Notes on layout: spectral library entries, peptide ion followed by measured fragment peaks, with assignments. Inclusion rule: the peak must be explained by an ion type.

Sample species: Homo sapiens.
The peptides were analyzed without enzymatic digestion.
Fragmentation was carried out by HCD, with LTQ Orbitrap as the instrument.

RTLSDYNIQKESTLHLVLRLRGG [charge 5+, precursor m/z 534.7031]
BEGIN PEAKS
- mass_to_charge=110.071; height=15; label=immonium H
- mass_to_charge=133.060; height=4; label=y2
- mass_to_charge=136.075; height=70; label=immonium Y
- mass_to_charge=189.086; height=8; label=internal-ST
- mass_to_charge=200.139; height=9; label=internal-NI-CO
- mass_to_charge=217.081; height=3; label=internal-ES
- mass_to_charge=228.134; height=3; label=internal-NI
- mass_to_charge=242.149; height=4; label=internal-IQ
- mass_to_charge=251.149; height=4; label=internal-LH
- mass_to_charge=258.156; height=6; label=b2
- mass_to_charge=278.113; height=4; label=internal-YN
- mass_to_charge=340.884; height=13; label=y9(3+)
- mass_to_charge=343.244; height=3; label=a3
- mass_to_charge=371.239; height=12; label=b3
- mass_to_charge=385.752; height=6; label=y7(2+)
- mass_to_charge=440.260; height=5; label=b4-H2O
- mass_to_charge=441.272; height=3; label=y12(3+)
- mass_to_charge=442.295; height=27; label=y8(2+)
- mass_to_charge=458.271; height=8; label=b4
- mass_to_charge=484.286; height=3; label=y13(3+)
- mass_to_charge=502.311; height=6; label=y9-NH3(2+)
- mass_to_charge=510.824; height=43; label=y9(2+)
- mass_to_charge=526.985; height=16; label=y14(3+)
- mass_to_charge=555.286; height=3; label=b5-H2O
- mass_to_charge=556.269; height=4; label=b5-NH3
- mass_to_charge=567.367; height=15; label=y10(2+)
- mass_to_charge=573.297; height=100; label=b5
- mass_to_charge=607.368; height=3; label=y16(3+)
- mass_to_charge=607.700; height=5; label=y16(3+) M+1
- mass_to_charge=617.889; height=12; label=y11(2+)
- mass_to_charge=652.897; height=3; label=y12-NH3(2+)
- mass_to_charge=654.404; height=6; label=y6-NH3
- mass_to_charge=661.405; height=42; label=y12(2+)
- mass_to_charge=716.922; height=7; label=y13-H2O(2+)
- mass_to_charge=717.418; height=8; label=y13-NH3(2+)
- mass_to_charge=725.927; height=56; label=y13(2+)
- mass_to_charge=736.361; height=25; label=b6
- mass_to_charge=753.468; height=8; label=y7-NH3
- mass_to_charge=781.464; height=3; label=y14-NH3(2+)
- mass_to_charge=781.962; height=3; label=y14-NH3(2+) M+1
- mass_to_charge=789.974; height=26; label=y14(2+)
- mass_to_charge=822.408; height=5; label=a7
- mass_to_charge=833.374; height=3; label=b7-NH3
- mass_to_charge=845.491; height=12; label=y15-NH3(2+)
- mass_to_charge=850.403; height=35; label=b7
- mass_to_charge=854.002; height=12; label=y15(2+)
- mass_to_charge=866.555; height=5; label=y8-NH3
- mass_to_charge=935.492; height=6; label=a8
- mass_to_charge=963.486; height=5; label=b8
- mass_to_charge=1091.546; height=5; label=b9
END PEAKS
Certainty: 99%

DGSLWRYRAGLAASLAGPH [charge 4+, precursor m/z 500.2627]
BEGIN PEAKS
- mass_to_charge=110.071; height=31; label=immonium H
- mass_to_charge=136.075; height=35; label=immonium Y
- mass_to_charge=156.076; height=42; label=y1
- mass_to_charge=159.091; height=15; label=immonium W
- mass_to_charge=235.118; height=23; label=y2-H2O
- mass_to_charge=253.129; height=38; label=y2
- mass_to_charge=310.150; height=50; label=y3
- mass_to_charge=363.176; height=6; label=y4-H2O
- mass_to_charge=381.187; height=100; label=y4
- mass_to_charge=494.269; height=19; label=y5
- mass_to_charge=581.300; height=17; label=y6
- mass_to_charge=581.791; height=7; label=b10(2+)
- mass_to_charge=638.327; height=17; label=b11(2+)
- mass_to_charge=673.850; height=58; label=b12(2+)
- mass_to_charge=709.368; height=49; label=b13(2+)
- mass_to_charge=743.879; height=57; label=b14-H2O(2+)
- mass_to_charge=752.884; height=58; label=b14(2+)
END PEAKS
Certainty: 99%